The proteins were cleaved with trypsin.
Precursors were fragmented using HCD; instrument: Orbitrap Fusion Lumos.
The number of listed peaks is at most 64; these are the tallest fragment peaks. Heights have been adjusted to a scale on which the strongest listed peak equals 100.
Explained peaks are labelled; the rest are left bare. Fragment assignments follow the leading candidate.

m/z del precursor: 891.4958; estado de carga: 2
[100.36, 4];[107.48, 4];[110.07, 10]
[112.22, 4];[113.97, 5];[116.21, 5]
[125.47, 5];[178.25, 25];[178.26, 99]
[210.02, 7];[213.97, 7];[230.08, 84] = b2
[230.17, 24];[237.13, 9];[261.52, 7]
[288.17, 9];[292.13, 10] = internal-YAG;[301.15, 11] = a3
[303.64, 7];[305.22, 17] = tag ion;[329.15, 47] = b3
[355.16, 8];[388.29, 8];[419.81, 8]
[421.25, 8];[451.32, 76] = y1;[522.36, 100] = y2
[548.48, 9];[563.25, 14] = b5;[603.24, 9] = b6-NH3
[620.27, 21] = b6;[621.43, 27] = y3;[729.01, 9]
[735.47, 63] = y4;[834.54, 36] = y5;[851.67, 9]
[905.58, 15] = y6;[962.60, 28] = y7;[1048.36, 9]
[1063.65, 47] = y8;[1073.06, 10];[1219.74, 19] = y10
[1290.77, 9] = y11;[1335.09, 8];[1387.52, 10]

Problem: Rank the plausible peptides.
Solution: DNVYAGVTGAVNVAK[+304.2071], probability 0.90